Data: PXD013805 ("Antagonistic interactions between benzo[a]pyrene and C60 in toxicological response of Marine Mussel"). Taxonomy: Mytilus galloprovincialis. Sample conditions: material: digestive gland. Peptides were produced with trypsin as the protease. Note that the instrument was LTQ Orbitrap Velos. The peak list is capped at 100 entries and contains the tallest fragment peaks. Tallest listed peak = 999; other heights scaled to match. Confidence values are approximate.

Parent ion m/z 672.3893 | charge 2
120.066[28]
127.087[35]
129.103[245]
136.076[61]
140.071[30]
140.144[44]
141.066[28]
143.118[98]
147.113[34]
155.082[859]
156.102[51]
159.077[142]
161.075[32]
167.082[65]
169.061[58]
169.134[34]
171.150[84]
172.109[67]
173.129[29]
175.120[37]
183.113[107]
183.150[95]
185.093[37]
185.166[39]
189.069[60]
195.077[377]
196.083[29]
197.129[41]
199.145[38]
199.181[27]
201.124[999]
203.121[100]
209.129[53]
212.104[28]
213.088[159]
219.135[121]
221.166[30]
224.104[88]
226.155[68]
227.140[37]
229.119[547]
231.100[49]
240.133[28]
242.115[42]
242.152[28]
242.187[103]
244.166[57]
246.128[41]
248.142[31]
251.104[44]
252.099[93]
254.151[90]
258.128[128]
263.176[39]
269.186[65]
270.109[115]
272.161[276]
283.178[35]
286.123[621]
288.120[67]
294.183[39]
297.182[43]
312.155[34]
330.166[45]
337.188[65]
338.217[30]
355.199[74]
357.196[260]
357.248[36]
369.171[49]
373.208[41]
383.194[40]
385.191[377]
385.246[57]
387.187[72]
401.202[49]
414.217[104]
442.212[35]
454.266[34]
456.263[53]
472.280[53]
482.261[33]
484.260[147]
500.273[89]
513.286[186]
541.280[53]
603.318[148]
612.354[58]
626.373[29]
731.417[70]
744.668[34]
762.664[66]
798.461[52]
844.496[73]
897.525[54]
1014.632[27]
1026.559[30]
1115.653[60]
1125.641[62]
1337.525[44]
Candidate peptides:
1) VETGIIKPGMVVT (prob. 99%)
PTMs: none | Elemental formula: C60H106N14O18S | Explained intensity: 44% | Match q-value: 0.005 | From protein: Elongation factor 1-alpha (EF1-alpha, Q6BD10) | Location: 267-279 | Species: Mytilus galloprovincialis | Precursor neutral mass: 1342.764 Da | Termini: one end was not made by the enzyme | Order not fixed by the main ion series: V1-E2, P8-M10
Annotated peaks:
ion	m/z
y1	120.07
a2	201.12
y2	219.14
b2	229.12
internal-TGI-H2O	254.15
internal-ETG-H2O	270.11
internal-TGI	272.16
internal-KPG	283.18
internal-PGM	286.12
internal-ETG	288.12
b3-H2O	312.16
b3	330.17
internal-PGMV	385.19
internal-TGII	385.25
b4	387.19
internal-ETGI	401.20
internal-KPGM	414.22
a5	472.28
b5-H2O	482.26
internal-PGMVV	484.26
b5	500.27
y6	603.32
y7	731.42
y8	844.50
b10	1026.56
y11	1115.65
b11	1125.64